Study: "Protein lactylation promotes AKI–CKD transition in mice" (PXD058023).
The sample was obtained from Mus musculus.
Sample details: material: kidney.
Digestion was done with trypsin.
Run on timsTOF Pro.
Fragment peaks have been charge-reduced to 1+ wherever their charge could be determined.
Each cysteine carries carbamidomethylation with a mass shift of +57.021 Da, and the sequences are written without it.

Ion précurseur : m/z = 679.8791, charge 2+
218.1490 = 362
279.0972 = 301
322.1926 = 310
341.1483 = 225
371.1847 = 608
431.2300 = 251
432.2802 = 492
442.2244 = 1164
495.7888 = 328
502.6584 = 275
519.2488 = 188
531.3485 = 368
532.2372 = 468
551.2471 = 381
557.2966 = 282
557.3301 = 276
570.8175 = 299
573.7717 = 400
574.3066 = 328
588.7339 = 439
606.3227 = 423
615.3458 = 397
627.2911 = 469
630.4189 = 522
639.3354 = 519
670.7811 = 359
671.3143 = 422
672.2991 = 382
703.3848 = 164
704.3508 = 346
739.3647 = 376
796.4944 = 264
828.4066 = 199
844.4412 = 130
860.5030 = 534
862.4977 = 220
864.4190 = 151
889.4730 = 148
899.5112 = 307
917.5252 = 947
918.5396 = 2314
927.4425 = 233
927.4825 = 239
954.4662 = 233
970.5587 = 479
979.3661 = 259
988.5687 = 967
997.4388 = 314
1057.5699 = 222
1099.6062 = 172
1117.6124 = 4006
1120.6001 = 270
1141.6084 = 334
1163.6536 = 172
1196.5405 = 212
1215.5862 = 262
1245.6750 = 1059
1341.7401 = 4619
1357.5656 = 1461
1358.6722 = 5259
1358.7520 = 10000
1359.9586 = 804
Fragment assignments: y(2) +AK (218.1490); y(3) +K(+86.04) (432.2802); y(4) +V (531.3485); y(5) +V (630.4189); y(7) +TE (860.5030); y(8) +G (917.5252); y(9) +A (988.5687); y(10) +E (1117.6124); y(11) +Q (1245.6750); b(4) (442.2244); b(8) (828.4066); b(9) +V (927.4825); b(10) +K(+86.04) (1141.6084); y(8)-18 (899.5112); y(9)-18 (970.5587); y(10)-18 (1099.6062); prec (1358.7520)
Candidate: IQEAGTEVVK(+86.04)AK
Chance of being right: 0.90
Modified residues: hydroxyisobutyrylation on K10 | Chemical formula: C59H103N15O21 | Monoisotopic mass: 1357.7453 Da | Precursor error: -1.2 ppm | Matched intensity: 45% | Cleavages seen: 9 of 11 | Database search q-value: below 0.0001 | From protein: Malate dehydrogenase, mitochondrial (Mdh2, P08249) | Location: 230-241 | Observed mass: 1357.744 Da